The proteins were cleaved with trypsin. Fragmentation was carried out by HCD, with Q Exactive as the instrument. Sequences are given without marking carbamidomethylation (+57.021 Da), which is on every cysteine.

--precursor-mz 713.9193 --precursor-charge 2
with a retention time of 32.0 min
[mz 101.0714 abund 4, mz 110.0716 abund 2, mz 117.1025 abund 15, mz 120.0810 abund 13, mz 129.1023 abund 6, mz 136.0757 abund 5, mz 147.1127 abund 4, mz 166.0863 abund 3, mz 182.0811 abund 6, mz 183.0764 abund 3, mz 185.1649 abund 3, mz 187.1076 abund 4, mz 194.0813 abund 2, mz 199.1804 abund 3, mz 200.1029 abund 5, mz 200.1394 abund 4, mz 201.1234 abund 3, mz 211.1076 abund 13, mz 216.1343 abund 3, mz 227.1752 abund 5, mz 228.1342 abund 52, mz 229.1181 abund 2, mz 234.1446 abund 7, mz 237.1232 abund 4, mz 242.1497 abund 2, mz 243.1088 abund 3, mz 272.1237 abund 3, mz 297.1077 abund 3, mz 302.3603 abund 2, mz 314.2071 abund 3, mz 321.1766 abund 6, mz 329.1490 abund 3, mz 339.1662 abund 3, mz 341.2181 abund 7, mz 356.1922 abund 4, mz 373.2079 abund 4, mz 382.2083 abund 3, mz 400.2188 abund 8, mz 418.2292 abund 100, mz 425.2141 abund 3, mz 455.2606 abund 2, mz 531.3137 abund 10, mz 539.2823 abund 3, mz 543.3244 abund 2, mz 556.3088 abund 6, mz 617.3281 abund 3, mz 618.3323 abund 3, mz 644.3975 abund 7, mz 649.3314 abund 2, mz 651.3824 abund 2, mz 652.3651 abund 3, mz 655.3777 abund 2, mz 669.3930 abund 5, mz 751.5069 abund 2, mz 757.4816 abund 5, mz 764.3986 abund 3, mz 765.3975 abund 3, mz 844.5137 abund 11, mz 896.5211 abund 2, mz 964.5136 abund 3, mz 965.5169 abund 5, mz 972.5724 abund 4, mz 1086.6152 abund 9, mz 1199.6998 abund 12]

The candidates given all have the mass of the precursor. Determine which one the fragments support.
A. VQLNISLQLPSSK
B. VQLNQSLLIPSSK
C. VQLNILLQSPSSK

Select B (VQLNQSLLIPSSK). Matching the b and y ions to the spectrum gives 13 for A, 15 for B and 10 for C.

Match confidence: near certain
Fragment matches: 418.2292 (y4), 228.1342 (b2), 211.1076 (b2-NH3), 1199.6998 (y11), 844.5137 (y8), 531.3137 (y5), 1086.6152 (y10), 400.2188 (y4-H2O), 644.3975 (y6), 234.1446 (y2), 341.2181 (b3), 129.1023 (y1-H2O), 321.1766 (y3), 227.1752 (int LL), 757.4816 (y7), 356.1922 (int QLN), 972.5724 (y9), 101.0714 (immonium Q), 147.1127 (y1), 200.1394 (a2), 243.1088 (int NQ), 314.2071 (int SLL), 201.1234 (int SL), 199.1804 (int LL-CO), 216.1343 (y2-H2O), 272.1237 (int PSS), 655.3777 (y12-H2O^2), 242.1497 (int QL), 896.5211 (b8), 455.2606 (b4)